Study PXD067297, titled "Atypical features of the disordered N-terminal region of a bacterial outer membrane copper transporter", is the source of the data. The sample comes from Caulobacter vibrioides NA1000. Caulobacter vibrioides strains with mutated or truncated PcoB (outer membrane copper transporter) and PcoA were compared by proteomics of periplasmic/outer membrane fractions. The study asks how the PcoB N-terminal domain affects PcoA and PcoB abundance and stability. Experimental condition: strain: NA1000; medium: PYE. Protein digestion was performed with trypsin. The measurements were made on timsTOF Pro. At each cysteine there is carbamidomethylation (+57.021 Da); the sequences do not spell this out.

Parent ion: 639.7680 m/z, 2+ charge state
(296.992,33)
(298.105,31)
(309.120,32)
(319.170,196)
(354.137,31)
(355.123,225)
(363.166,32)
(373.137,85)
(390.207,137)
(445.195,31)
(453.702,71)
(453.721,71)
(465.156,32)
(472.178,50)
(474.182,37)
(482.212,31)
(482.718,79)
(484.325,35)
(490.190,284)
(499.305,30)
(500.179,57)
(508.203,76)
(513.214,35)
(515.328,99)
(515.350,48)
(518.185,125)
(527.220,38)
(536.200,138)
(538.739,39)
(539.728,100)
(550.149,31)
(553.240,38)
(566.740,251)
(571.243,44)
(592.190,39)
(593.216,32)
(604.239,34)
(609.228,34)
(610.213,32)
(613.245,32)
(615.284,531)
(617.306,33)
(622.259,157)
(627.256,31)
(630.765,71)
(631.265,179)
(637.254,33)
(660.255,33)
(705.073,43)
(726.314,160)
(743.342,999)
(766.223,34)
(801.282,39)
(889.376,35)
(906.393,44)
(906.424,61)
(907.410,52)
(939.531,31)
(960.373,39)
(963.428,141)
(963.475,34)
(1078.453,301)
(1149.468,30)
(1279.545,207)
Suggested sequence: EADGYQN[Ammonia-loss]AGASGR
Confidence: moderate, 70%
Competing matches: anything else - very low, 30%
Precursor neutral mass: 1277.521 Da
Fragment matches: 319.170 is y3, 390.207 is y4, 615.284 is y7, 743.342 is y8, 906.393 is y9, 453.702 is y9^2+, 963.428 is y10, 482.212 is y10^2+, 1078.453 is y11, 539.728 is y11^2+, 373.137 is b4, 536.200 is b5, 960.373 is b10, 726.314 is y8-17, 363.166 is y8-18^2+, 889.376 is y9-17, 445.195 is y9-17^2+, 566.740 is y12-17^2+, 298.105 is b3-18, 355.123 is b4-18, 518.185 is b5-18, 508.203 is a5, 630.765 is prec-18^2+, 631.265 is prec-17^2+, 354.137 is internal-QN[Ammonia-loss]AG